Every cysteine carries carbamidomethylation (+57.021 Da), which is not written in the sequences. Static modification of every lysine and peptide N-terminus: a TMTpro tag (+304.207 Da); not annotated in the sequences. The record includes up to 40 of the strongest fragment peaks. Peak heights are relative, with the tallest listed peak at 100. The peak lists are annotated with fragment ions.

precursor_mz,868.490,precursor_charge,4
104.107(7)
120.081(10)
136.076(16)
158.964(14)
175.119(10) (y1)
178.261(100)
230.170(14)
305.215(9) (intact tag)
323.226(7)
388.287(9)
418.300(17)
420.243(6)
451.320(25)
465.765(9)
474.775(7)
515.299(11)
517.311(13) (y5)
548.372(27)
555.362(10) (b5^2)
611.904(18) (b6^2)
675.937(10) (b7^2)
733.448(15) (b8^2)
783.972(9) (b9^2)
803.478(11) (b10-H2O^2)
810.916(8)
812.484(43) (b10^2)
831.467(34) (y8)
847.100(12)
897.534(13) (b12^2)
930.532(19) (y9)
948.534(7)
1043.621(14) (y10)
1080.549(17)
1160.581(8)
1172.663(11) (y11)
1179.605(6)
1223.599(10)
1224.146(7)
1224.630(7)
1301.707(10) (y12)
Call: KGTITIQDTGIGM(ox)TQEELVSNLGTIAR
Reliability: probable, 90%
Modifications: oxidation on M13; Calculated monoisotopic mass: 3469.8947 Da; Share of listed intensity explained: 41%; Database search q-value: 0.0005; From protein: Heat shock protein 75 kDa, mitochondrial (Trap1, Q9CQN1); Residues: 153-179; Organism: Mus musculus; Measured neutral mass: 3469.931 Da

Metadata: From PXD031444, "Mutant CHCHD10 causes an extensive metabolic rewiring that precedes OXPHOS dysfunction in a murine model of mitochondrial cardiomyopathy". Organism: Mus musculus. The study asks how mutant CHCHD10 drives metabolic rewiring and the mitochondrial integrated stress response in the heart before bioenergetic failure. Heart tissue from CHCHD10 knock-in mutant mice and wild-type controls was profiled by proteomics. Experimental condition: material: heart. The proteins had been digested by trypsin. The spectra come from Orbitrap Fusion Lumos, and fragmentation was by HCD.